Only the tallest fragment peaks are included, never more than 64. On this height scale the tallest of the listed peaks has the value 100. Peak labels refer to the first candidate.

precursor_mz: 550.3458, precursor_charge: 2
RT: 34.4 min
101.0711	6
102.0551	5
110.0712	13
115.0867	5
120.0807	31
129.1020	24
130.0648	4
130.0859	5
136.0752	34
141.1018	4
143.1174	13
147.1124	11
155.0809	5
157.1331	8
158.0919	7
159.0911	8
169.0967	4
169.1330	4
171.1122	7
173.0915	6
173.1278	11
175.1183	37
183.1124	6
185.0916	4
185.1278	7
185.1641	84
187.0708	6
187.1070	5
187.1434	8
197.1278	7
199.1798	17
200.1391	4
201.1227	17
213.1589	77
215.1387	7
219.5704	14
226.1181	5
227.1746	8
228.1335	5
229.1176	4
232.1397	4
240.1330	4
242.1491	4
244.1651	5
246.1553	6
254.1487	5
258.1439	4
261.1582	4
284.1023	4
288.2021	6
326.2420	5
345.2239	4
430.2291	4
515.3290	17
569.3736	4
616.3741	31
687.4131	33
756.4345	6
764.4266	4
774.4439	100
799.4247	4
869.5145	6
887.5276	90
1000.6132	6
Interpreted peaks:
ion	m/z
y1 +R	175.1183
y2 +A	246.1553
y3 +V	345.2239
y5 +GL	515.3290
y6 +T	616.3741
y7 +A	687.4131
y8 +S	774.4439
y9 +L	887.5276
y10 +L	1000.6132
b2 +VL	213.1589
b3 +L	326.2420
y1-NH3	158.0919
y8-H2O	756.4345
y9-H2O	869.5145
a2	185.1641
int GL-CO	143.1174
int AT-H2O	155.0809
int GL	171.1122
int AT	173.0915
int LS-CO	173.1278
int LS-H2O	183.1124
int LL-CO	199.1798
int LS	201.1227
int LL	227.1746
Likeliest peptide: VLLSATGLVAR
Confidence: secure
Elemental formula: C49H90N14O14 | Precursor mass error: +0.9 ppm | Bond coverage: 9 of 10 | Observed mass: 1098.677 Da | Order not fixed by the main ion series: G7-L8

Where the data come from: The digestion used trypsin.